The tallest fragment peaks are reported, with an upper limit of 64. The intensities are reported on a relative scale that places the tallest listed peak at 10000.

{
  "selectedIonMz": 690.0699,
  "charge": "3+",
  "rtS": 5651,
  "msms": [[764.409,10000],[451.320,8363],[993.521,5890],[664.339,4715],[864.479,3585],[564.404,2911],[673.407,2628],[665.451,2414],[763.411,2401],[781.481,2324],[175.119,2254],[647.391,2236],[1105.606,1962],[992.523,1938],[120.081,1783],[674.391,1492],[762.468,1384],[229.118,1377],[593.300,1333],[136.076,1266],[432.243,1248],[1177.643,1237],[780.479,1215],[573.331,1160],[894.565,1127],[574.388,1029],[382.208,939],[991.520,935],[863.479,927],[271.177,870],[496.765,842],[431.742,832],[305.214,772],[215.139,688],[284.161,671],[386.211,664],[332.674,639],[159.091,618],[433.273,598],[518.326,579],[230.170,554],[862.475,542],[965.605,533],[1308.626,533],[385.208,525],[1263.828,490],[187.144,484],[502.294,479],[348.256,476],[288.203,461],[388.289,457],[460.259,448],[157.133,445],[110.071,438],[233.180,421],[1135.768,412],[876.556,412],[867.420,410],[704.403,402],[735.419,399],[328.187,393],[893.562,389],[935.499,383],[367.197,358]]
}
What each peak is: 451.320 (y1); 564.404 (y2); 665.451 (y3); 780.479 (y4); 893.562 (y5); 433.273 (b1); 593.300 (b2); 664.339 (b3); 763.411 (b4); 862.475 (b5); 991.520 (b6); 762.468 (y4-H2O); 735.419 (a4); 328.187 (VVE internal); 305.214 (cleaved tag)
Possible identities:
#1 [+304.2071]-QC[+57.0215]AVVELALDTIK[+304.2071] (0.99)
Elemental formula: C79[13C]14H160N18[15N]4O27S
Matched intensity: 32%
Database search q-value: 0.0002
Species: Rattus norvegicus
Observed mass: 2067.188 Da
Stretches of unproven order: L7-A8

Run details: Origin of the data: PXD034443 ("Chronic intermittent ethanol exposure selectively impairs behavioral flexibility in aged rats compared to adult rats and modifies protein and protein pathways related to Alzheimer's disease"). The sample material stems from Rattus norvegicus. Sample details: material: hippocampus; time: aged (70 weeks old at start); tmt mix: ethanol gavage and water gavage rats; fraction: 17. For digestion, trypsin was used. MS used: Q Exactive HF.